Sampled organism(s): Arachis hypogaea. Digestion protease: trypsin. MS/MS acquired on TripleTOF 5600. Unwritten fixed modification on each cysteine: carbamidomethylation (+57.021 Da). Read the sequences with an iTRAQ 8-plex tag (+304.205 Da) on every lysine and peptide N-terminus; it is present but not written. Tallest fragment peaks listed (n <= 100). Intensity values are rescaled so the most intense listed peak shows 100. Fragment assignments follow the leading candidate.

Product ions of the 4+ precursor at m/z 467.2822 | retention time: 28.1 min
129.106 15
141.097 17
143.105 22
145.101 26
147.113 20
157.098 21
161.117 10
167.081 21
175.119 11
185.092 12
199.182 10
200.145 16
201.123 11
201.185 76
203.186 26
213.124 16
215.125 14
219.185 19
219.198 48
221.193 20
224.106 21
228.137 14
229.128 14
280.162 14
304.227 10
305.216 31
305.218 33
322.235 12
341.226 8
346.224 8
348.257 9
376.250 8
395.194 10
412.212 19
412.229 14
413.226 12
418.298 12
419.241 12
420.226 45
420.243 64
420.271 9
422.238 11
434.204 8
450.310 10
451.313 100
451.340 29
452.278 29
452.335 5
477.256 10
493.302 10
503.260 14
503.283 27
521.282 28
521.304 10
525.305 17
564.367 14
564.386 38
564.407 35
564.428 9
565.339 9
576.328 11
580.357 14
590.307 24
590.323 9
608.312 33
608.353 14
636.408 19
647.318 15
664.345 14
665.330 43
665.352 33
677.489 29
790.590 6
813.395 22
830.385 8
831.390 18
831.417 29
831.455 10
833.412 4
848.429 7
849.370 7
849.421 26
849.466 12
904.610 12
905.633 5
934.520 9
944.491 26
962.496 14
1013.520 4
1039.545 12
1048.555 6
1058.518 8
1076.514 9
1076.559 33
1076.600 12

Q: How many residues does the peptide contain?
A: 12 amino acid residues.

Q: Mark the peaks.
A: y1 +K at 451.313 | y2 +I at 564.407 | y3 +L at 677.489 | y5 +NI at 904.610 | b1 +D at 420.243 | b2 +T at 521.282 | b3 +S at 608.312 | b4 +G at 665.330 | b6 +PS at 849.421 | b7 +L at 962.496 | b8 +N at 1076.559 | b2-H2O at 503.283 | b3-H2O at 590.307 | b4-H2O at 647.318 | b6-H2O at 831.417 | b7-H2O at 944.491 | b8-H2O at 1058.518 | a2 at 493.302 | a8 at 1048.555

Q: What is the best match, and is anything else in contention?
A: DTSGPSLNILIK 99%